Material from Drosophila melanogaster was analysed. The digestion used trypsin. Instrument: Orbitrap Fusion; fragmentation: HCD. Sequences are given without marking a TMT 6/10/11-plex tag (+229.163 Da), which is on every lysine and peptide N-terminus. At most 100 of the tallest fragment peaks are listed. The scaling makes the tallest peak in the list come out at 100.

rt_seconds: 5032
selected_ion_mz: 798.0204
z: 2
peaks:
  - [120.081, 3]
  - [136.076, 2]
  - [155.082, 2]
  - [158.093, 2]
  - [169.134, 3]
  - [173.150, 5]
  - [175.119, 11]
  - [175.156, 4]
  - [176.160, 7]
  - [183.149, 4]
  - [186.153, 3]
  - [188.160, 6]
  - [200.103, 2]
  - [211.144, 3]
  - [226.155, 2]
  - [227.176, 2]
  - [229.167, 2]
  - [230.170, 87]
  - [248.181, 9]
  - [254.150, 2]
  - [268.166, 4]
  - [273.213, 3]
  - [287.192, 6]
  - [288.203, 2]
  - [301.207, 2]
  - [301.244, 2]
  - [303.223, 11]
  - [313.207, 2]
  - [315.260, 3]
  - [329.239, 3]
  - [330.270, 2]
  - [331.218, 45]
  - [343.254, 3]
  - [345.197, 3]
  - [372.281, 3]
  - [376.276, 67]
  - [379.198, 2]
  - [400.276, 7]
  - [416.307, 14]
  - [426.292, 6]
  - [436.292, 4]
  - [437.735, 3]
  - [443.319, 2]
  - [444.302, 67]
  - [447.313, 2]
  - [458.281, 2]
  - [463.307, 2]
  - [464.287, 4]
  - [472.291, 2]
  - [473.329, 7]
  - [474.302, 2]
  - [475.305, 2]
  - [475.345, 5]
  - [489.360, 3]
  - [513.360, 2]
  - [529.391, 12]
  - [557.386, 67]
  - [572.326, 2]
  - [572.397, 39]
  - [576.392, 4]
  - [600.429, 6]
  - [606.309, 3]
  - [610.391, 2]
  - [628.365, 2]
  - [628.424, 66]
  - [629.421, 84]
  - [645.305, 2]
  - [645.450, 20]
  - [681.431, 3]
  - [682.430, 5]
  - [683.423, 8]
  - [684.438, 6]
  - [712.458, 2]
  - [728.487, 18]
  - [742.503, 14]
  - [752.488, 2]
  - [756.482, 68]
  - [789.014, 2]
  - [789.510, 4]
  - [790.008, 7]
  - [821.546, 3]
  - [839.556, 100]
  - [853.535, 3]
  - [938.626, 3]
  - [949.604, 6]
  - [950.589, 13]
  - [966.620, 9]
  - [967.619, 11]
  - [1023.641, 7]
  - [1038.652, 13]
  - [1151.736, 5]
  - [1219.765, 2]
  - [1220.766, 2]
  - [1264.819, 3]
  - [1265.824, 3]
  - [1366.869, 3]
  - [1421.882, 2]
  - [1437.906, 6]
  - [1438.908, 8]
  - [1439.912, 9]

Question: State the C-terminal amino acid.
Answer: K = lysine.

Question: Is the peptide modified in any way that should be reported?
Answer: No modification to report.

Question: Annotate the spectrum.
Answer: 376.28 is y_1, 475.35 is y_2, 572.40 is y_3, 629.42 is y_4, 742.50 is y_5, 839.56 is y_6, 967.62 is y_7, 1038.65 is y_8, 1151.74 is y_9, 1264.82 is y_10, 331.22 is b_1, 444.30 is b_2, 557.39 is b_3, 628.42 is b_4, 756.48 is b_5, 853.54 is b_6, 966.62 is b_7, 1023.64 is b_8, 1219.77 is b_10, 950.59 is y_7-NH3, 426.29 is b_2-H2O, 303.22 is a_1, 416.31 is a_2, 529.39 is a_3, 600.43 is a_4, 728.49 is a_5, 938.63 is a_7, 789.01 is precursor-H2O^2, 789.51 is precursor-NH3^2, 155.08 is internal-GP, 183.15 is internal-PL-CO, 200.10 is internal-AQ, 211.14 is internal-PL, 227.18 is internal-LL, 254.15 is internal-GPV, 268.17 is internal-PLG, 464.29 is internal-PLGPV, 230.17 is tag ion, 1220.77 is b_10+i, 1265.82 is y_10+i

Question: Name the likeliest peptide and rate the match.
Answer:
* TLLAQPLGPVK: 99%

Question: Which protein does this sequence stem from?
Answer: LD30448p (CG10576, Q5U0Z2), residues 355 to 365 (not unique: other genes encoding it, 1).

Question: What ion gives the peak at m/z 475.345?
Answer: The peak at m/z 475.345 belongs to y_2, i.e. the last 2 residues (VK), charge 1+.

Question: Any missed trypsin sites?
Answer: Zero missed sites.